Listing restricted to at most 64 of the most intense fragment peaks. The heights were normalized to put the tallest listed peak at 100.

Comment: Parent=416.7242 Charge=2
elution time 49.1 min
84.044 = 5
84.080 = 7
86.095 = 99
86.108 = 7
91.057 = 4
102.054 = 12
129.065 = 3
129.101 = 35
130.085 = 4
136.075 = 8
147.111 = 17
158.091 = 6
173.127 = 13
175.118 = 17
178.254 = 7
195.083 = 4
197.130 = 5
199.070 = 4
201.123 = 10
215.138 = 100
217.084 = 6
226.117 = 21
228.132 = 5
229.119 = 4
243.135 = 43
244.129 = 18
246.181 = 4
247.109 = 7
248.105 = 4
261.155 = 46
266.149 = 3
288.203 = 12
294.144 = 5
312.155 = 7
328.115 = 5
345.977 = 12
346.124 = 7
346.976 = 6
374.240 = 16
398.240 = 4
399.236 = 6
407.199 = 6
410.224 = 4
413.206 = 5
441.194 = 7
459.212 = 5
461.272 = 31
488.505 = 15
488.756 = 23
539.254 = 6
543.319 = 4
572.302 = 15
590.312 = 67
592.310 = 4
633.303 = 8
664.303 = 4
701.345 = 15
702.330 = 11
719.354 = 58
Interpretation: LEESLNK, confident, 99%
Modifications: none
Theoretical neutral mass: 831.4338 Da
Precursor error: +0.1 ppm
Cleavages seen: 6 of 6
Assigned peaks: 84.044 E-H2O immonium, 84.080 K-NH3 immonium, 86.095 L/I immonium, 102.054 E immonium, 129.101 y1-H2O, 130.085 y1-NH3, 147.111 y1, 173.127 int SL-CO, 199.070 int ES-H2O, 201.123 int SL, 215.138 a2, 217.084 int ES, 228.132 int LN, 243.135 b2, 244.129 y2-NH3, 261.155 y2, 328.115 int EES-H2O, 346.124 int EES, 374.240 y3, 441.194 b4-H2O, 459.212 b4, 461.272 y4, 572.302 b5, 590.312 y5, 701.345 y6-H2O, 702.330 y6-NH3, 719.354 y6

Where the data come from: Sample details: organism: Saccharomyces cerevisiae. Protease: trypsin. Precursor fragmentation: HCD.